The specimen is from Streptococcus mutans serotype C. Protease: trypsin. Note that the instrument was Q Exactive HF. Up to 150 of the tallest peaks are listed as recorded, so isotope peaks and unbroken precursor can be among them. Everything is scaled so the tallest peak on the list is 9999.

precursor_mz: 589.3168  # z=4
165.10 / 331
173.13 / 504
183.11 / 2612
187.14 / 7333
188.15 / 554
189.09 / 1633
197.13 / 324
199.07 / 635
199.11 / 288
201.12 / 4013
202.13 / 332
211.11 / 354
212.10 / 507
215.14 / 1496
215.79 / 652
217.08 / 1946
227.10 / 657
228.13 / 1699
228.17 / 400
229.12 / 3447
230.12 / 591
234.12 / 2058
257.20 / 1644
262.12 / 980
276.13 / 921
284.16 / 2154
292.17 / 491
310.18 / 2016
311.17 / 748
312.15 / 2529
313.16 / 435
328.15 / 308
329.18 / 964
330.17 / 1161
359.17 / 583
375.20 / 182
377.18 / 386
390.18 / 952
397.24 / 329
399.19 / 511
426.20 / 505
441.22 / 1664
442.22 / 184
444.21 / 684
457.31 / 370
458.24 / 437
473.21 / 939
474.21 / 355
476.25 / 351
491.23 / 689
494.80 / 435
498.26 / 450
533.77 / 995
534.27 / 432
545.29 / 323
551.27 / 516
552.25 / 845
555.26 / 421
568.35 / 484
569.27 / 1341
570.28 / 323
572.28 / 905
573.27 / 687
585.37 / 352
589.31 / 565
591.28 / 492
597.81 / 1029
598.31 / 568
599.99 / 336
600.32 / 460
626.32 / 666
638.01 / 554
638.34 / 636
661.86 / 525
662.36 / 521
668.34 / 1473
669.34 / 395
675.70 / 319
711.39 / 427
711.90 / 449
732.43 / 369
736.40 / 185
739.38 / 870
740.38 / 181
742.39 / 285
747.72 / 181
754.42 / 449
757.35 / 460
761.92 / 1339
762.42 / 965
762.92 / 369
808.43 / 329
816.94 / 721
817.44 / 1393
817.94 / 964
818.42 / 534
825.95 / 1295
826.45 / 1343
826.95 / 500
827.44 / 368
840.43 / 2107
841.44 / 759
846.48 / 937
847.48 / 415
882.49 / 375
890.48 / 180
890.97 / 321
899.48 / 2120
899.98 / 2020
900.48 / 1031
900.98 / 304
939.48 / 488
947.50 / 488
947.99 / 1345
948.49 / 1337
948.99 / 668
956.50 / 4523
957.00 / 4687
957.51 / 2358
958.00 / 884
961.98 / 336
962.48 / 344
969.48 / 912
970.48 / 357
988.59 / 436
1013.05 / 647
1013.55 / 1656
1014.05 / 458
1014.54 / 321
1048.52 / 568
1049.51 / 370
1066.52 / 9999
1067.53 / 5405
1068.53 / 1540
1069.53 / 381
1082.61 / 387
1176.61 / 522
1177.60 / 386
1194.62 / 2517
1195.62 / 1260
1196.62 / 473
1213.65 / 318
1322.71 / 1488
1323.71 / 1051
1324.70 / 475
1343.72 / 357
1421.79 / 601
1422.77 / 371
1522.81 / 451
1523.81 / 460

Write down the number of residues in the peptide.
20 residues.

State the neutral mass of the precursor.
2353.238 Da, from (m/z − 1.00728) × 4.

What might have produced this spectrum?
IDTINFQTVKKPETAVQMYK
Chance of being right: 0.99
Next best: none in contention

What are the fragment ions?
310.18 is y2; 441.22 is y3; 569.27 is y4; 668.34 is y5; 739.38 is y6; 840.43 is y7; 969.48 is y8; 1066.52 is y9; 533.77 is y9^2; 1194.62 is y10; 597.81 is y10^2; 1322.71 is y11; 661.86 is y11^2; 1421.79 is y12; 711.39 is y12^2; 1522.81 is y13; 761.92 is y13^2; 825.95 is y14^2; 899.48 is y15^2; 599.99 is y15^3; 956.50 is y16^2; 638.01 is y16^3; 1013.05 is y17^2; 675.70 is y17^3; 747.72 is y19^3; 229.12 is b2; 330.17 is b3; 808.43 is b14^2; 292.17 is y2-H2O; 551.27 is y4-H2O; 552.25 is y4-NH3; 1048.52 is y9-H2O; 1049.51 is y9-NH3; 1176.61 is y10-H2O; 816.94 is y14-H2O^2; 817.44 is y14-NH3^2; 890.48 is y15-H2O^2; 890.97 is y15-NH3^2; 947.50 is y16-H2O^2; 947.99 is y16-NH3^2; 211.11 is b2-H2O; 312.15 is b3-H2O; 201.12 is a2; 589.31 is p^4; 187.14 is int TI-CO; 189.09 is int DT-CO; 197.13 is int TI-H2O; 199.07 is int DT-H2O; 199.11 is int PE-CO; 215.14 is int TI; 217.08 is int DT; 227.10 is int PE; 228.13 is int IN; 228.17 is int VK; 234.12 is int NF-CO; 257.20 is int KK; 262.12 is int NF; 276.13 is int FQ; 329.18 is int TIN; 359.17 is int VQM; 375.20 is int INF; 377.18 is int FQT; 390.18 is int NFQ; 399.19 is int PETA; 444.21 is int DTIN; 457.31 is int TVKK; 476.25 is int TINF; 491.23 is int NFQT; 498.26 is int PETAV; 188.15 is int TI-CO+i; 202.13 is a2+i; 313.16 is b3-H2O+i; 442.22 is y3+i; 534.27 is y9^2+i; 570.28 is y4+i; 598.31 is y10^2+i; 600.32 is y15^3+i; 638.34 is y16^3+i; 662.36 is y11^2+i; 669.34 is y5+i; 711.90 is y12^2+i; 740.38 is y6+i; 762.42 is y13^2+i; 762.92 is y13^2+2i; 817.94 is y14-NH3^2+i; 826.45 is y14^2+i; 826.95 is y14^2+2i; 827.44 is y14^2+3i; 841.44 is y7+i; 899.98 is y15^2+i; 900.48 is y15^2+2i; 900.98 is y15^2+3i; 948.49 is y16-NH3^2+i; 948.99 is y16-NH3^2+2i; 957.00 is y16^2+i; 957.51 is y16^2+2i; 958.00 is y16^2+3i; 970.48 is y8+i; 1067.53 is y9+i; 1068.53 is y9+2i; 1069.53 is y9+3i; 1195.62 is y10+i; 1196.62 is y10+2i; 1323.71 is y11+i; 1324.70 is y11+2i; 1523.81 is y13+i